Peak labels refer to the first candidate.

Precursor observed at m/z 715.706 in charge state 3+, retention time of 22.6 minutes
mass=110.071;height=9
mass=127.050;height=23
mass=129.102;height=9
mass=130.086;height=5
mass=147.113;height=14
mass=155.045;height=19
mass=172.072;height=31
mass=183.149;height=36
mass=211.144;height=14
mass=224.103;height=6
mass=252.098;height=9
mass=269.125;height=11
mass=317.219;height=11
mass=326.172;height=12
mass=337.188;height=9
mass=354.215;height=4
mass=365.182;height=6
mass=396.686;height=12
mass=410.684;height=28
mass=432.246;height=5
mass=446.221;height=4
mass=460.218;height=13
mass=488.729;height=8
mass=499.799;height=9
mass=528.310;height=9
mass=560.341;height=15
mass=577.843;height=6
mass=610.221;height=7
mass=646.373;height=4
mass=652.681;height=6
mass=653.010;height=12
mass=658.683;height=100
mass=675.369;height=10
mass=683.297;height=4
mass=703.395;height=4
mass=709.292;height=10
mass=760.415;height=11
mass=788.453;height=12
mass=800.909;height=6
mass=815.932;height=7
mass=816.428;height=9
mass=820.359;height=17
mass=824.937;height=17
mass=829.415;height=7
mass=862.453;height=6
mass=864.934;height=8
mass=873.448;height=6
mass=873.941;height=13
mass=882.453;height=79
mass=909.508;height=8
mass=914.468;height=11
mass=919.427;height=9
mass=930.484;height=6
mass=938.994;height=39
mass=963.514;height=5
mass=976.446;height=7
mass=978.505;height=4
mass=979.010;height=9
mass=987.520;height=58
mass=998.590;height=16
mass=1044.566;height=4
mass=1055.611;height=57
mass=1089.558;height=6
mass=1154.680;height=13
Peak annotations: 658.683 (y_18^3+), 882.453 (y_16^2+), 987.520 (y_18^2+), 1055.611 (y_10), 938.994 (y_17^2+), 183.149 (internal PL-CO), 172.072 (b_2), 155.045 (b_2-NH3), 824.937 (y_15^2+), 998.590 (y_9), 560.341 (y_5), 211.144 (internal PL), 147.113 (y_1), 1154.680 (y_11), 873.941 (y_16-NH3^2+), 326.172 (internal PLD), 788.453 (y_7), 760.415 (y_14^2+), 317.219 (y_3), 269.125 (b_3), 675.369 (y_6), 816.428 (y_15-NH3^2+), 979.010 (y_18-NH3^2+), 499.799 (y_9^2+), 110.071 (imm. H), 129.102 (y_1-H2O), 252.098 (b_3-NH3), 528.310 (y_10^2+), 815.932 (y_15-H2O^2+), 577.843 (y_11^2+), 365.182 (b_4-NH3), 930.484 (y_17-NH3^2+), 873.448 (y_16-H2O^2+), 432.246 (y_4), 130.086 (y_1-NH3), 703.395 (y_13^2+), 646.373 (y_12^2+), 683.297 (internal PLDENN)
Ranking:
- GNPLDENNHVGPIIDKDAVK - 0.99
PTMs: none
Elemental formula: C92H149N27O32
Calculated mass: 2144.0862 Da
Explained intensity: 74%
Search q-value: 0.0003
Source protein: aldehyde dehydrogenase (NAD(+)) (Celly_1128, F0RFK8)
Protein positions: 333-352
Protein's organism: Cellulophaga lytica
Measured neutral mass: 2144.096 Da

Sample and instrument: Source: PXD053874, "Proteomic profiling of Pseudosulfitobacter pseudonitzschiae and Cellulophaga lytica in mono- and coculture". Species in the dataset: Cellulophaga lytica and Pseudosulfitobacter pseudonitzschiae. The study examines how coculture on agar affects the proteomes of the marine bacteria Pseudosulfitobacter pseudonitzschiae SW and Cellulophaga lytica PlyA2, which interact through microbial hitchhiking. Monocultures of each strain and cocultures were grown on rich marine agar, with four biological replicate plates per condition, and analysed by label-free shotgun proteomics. Conditions of this sample: material: cells from agar colonies; medium: RMAR agar (1.2% agar). Proteolysis was carried out with trypsin. The fragmentation method was HCD, and the measurements were made on Orbitrap Exploris 480.